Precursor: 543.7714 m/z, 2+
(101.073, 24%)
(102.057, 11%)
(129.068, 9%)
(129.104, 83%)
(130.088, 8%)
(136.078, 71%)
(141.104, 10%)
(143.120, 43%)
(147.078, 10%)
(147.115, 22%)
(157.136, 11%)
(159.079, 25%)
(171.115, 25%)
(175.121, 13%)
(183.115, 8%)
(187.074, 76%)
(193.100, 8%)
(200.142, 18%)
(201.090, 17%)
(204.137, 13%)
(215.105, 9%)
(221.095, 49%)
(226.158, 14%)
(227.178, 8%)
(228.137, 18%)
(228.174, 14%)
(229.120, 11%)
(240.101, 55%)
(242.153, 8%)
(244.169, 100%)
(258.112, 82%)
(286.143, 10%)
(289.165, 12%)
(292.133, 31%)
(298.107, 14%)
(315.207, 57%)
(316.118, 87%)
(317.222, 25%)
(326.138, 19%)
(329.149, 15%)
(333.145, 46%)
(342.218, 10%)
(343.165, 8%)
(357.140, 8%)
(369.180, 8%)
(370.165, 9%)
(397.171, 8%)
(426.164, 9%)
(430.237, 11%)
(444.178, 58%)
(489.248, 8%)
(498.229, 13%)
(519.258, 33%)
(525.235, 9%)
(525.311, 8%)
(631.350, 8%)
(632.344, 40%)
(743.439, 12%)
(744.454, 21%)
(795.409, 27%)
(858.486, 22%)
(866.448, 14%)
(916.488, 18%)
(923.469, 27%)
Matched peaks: 175.121 -> y1 | 289.165 -> y2 | 519.258 -> y4 | 632.344 -> y5 | 795.409 -> y6 | 866.448 -> y7 | 923.469 -> y8 | 221.095 -> b2 | 292.133 -> b3 | 193.100 -> a2 | 102.057 -> imm E | 136.078 -> imm Y
Best match: YGAYLTENR
Conf.: almost certain, 99%
Modified residues: none
Intensity explained: 21%
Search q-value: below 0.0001
Neutral mass: 1085.528 Da
Order not shown by the fragments: T6-E7

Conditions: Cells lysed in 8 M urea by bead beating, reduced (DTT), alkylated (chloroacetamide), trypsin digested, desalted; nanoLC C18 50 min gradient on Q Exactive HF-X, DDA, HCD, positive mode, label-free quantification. Sample details: material: bacterial cells; medium: meat simulation medium; time: exponential growth phase. Enzyme: trypsin. MS2 spectra: HCD, acquired on Q Exactive HF-X.